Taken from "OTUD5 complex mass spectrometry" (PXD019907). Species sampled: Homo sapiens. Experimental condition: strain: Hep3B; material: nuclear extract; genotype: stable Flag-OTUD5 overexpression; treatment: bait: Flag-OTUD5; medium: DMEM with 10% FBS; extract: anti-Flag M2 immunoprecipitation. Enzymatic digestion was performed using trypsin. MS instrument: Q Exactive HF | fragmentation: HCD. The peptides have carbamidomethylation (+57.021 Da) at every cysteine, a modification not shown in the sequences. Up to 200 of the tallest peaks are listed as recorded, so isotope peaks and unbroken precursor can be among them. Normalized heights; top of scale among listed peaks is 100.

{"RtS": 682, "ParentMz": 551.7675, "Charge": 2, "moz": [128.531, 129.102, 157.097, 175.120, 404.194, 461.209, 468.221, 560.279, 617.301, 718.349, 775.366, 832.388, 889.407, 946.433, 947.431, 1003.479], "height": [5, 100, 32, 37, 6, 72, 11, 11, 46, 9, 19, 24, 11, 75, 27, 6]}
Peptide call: GVGGGGTGVGGGDR
Match confidence: 0.99
Not ruled out: nothing close
PTMs: none
Chemical formula: C42H71N17O18
Mass error: +3.8 ppm
Matched intensity: 98%
Bonds covered: 10 of 13
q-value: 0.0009
Taxon: Homo sapiens
Measured neutral mass: 1101.520 Da
Specificity: one end was not made by the enzyme
Identified fragments:
129.10: a2
157.10: b2
175.12: y1
404.19: y4
461.21: y5
468.22: b7-H2O
560.28: y6
617.30: y7
718.35: y8
775.37: y9
832.39: y10
889.41: y11
946.43: y12
947.43: y12+i